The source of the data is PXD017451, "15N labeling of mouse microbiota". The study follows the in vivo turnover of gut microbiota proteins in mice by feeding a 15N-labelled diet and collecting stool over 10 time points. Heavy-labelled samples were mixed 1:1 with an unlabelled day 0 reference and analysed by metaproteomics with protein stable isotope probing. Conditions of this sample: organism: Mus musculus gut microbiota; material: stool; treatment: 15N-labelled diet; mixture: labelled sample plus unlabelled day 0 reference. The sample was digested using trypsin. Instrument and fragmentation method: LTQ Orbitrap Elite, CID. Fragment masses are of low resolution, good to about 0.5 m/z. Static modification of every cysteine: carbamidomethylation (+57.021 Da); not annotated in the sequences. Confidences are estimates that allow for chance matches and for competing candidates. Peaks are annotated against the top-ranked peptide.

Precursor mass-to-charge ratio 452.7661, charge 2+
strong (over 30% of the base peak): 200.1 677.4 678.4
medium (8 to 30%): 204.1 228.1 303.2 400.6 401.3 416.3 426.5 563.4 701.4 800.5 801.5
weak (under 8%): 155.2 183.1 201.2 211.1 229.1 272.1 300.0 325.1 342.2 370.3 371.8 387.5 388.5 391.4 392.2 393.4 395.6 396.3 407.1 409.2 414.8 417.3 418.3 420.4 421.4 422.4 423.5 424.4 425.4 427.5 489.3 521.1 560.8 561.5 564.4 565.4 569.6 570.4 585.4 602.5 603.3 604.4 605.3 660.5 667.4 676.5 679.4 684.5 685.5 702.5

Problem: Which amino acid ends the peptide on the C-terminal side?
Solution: Lysine, i.e. K.

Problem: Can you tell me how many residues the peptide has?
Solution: It has 8 residues.

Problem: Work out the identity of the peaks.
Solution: 204.1 is y2 +GK | 303.2 is y3 +V | 416.3 is y4 +L | 563.4 is y5 +F | 677.4 is y6 +N | 228.1 is b2 +NL | 342.2 is b3 +N | 489.3 is b4 +F | 602.5 is b5 +L | 701.4 is b6 +V | 211.1 is b2-NH3 | 325.1 is b3-NH3 | 585.4 is b5-NH3 | 684.5 is b6-NH3 | 200.1 is a2 | 564.4 is y5 iso1 | 678.4 is y6 iso1 | 702.5 is b6 iso1

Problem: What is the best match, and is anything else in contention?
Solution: NLNFLVGK
Assignment confidence: confident
Also possible: none close

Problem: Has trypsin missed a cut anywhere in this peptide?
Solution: Missed cleavages: none.

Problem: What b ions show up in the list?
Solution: b2, b3, b4, b5 and b6.

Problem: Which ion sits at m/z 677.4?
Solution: The annotation at m/z 677.4 is y6, which stands for the last 6 residues (NFLVGK), charge 1+.